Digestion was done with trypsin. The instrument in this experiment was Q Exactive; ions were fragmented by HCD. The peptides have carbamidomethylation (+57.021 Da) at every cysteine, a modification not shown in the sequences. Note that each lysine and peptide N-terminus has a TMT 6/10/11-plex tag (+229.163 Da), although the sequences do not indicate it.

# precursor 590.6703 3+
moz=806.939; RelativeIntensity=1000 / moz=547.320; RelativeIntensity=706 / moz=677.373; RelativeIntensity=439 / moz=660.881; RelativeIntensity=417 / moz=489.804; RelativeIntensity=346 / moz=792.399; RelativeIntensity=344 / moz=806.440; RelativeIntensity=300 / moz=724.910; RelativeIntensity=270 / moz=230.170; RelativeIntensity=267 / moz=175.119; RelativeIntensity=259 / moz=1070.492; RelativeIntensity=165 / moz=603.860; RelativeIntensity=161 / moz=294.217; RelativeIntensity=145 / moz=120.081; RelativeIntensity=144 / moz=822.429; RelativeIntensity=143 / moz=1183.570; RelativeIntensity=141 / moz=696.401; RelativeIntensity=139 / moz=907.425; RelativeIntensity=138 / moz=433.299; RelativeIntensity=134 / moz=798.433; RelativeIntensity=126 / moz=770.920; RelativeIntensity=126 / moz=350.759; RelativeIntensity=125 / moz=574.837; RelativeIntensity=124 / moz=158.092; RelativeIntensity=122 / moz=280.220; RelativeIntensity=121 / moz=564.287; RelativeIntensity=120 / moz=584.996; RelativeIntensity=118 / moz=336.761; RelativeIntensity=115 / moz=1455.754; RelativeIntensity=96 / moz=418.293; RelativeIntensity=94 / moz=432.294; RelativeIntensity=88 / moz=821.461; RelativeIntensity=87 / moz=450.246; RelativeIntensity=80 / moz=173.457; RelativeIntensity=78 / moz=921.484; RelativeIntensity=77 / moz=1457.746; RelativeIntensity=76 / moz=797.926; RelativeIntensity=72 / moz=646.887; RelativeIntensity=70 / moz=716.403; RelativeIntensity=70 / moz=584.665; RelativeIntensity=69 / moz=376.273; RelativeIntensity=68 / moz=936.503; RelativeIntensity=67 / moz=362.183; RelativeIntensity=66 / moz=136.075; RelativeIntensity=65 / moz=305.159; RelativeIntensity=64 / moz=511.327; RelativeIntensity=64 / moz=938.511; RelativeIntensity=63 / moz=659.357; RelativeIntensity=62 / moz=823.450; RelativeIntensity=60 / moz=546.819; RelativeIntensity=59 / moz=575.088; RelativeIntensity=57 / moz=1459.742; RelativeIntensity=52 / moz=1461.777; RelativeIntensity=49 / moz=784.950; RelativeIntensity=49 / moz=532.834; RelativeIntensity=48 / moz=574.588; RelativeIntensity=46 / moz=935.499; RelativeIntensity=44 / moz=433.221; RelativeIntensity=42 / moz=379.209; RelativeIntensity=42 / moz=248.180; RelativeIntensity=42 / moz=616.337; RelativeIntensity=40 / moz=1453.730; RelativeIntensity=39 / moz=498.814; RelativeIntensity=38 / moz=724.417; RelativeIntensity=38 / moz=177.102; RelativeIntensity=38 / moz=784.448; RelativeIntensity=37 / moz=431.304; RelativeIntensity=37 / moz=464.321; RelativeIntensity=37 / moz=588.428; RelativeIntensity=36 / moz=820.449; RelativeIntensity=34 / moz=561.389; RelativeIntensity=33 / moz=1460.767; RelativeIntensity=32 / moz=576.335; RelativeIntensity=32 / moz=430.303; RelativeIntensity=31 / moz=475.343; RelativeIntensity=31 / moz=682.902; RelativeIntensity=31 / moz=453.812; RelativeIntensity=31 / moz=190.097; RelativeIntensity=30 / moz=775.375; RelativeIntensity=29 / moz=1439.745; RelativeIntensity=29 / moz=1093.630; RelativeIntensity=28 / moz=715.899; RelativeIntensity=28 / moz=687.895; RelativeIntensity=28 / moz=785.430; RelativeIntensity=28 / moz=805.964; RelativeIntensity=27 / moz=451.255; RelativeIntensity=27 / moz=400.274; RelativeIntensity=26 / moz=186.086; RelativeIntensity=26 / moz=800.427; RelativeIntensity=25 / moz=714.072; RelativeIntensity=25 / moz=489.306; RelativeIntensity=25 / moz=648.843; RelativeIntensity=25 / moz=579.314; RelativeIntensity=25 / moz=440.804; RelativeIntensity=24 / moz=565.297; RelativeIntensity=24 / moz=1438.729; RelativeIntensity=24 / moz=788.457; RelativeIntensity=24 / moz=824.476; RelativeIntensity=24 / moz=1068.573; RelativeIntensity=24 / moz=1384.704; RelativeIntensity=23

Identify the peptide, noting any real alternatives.
KLYDDLNAGFR (prob. 0.99)

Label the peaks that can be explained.
120.081 imm. F, 136.075 imm. Y, 158.092 y1-NH3, 175.119 y1, 186.086 int(NA), 230.170 whole tag, 294.217 b1^2, 305.159 y2-NH3, 350.759 b2^2, 362.183 y3-NH3, 379.209 y3, 432.294 b3^2, 433.221 y4-NH3, 450.246 y4, 489.804 b4^2, 547.320 b5^2, 564.287 y5, 584.665 prec-H2O^3, 584.996 prec-NH3^3, 603.860 b6^2, 660.881 b7^2, 677.373 y6, 696.401 b8^2, 715.899 b9-H2O^2, 716.403 b9-NH3^2, 724.910 b9^2, 775.375 y7-NH3, 792.399 y7, 907.425 y8, 1070.492 y9, 1093.630 b5, 1183.570 y10